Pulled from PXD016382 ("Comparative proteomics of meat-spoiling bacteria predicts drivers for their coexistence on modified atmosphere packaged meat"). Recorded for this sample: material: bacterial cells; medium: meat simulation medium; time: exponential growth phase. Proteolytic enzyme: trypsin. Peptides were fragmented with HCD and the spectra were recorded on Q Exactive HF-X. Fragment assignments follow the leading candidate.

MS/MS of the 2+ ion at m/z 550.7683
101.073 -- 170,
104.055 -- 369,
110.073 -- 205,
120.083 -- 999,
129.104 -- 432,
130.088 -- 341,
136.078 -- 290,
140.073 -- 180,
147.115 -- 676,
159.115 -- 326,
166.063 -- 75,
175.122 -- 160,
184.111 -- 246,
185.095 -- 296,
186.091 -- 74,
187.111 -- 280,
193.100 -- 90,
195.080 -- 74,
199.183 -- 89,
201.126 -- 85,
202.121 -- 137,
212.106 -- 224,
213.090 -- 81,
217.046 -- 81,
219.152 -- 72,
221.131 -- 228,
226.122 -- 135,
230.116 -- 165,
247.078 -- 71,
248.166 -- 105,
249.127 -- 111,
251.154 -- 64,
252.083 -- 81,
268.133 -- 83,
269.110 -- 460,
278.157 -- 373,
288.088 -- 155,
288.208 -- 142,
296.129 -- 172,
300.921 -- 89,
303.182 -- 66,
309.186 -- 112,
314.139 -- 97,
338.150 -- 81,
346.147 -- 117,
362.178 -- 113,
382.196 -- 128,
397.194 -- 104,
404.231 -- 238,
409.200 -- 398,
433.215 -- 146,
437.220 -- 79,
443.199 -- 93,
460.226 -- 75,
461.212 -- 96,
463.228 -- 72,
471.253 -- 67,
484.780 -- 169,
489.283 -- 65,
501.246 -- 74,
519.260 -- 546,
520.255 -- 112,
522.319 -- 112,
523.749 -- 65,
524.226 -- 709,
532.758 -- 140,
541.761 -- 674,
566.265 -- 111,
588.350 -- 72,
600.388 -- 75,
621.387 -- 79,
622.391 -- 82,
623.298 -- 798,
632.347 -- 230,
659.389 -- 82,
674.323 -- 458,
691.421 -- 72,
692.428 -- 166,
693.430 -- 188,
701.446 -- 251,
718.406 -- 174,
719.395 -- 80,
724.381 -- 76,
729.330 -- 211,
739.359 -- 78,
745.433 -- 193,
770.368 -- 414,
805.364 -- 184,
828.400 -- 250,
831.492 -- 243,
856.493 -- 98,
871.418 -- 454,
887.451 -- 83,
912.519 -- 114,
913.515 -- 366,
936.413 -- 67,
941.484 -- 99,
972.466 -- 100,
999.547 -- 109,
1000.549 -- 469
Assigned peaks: 120.083 is Imm-F; 623.298 is y5; 524.226 is y4; 147.115 is y1; 541.761 is precursor-H2O^2+; 674.323 is b6-H2O; 871.418 is y7; 129.104 is y1-H2O; 770.368 is y6; 409.200 is y3; 278.157 is y2; 104.055 is Imm-M; 130.088 is y1-NH3; 221.131 is internal TF-CO; 212.106 is b2-H2O; 805.364 is b7-H2O; 101.073 is a1; 230.116 is b2; 202.121 is a2; 346.147 is internal VDM; 362.178 is internal FVD; 249.127 is internal TF; 972.466 is y8; 314.139 is b3-NH3; 461.212 is b4-NH3; 213.090 is b2-NH3; 460.226 is b4-H2O; 463.228 is internal TFVD; 247.078 is internal DM; 936.413 is b8-H2O
Rank 1: QTTFVDMMK (firm, 99%)
Calculated monoisotopic mass: 1099.5042 Da | Precursor error: +16.2 ppm | Bond coverage: 8 of 8 | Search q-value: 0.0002 | Organism: Brochothrix thermosphacta | Precursor neutral mass: 1099.522 Da
Further peaks fit a co-eluting peptide: MHILDEITK [z=2] - 248.166 is y2; 269.110 is b2; 382.196 is b3; 718.406 is y6; 739.359 is b6; 831.492 is y7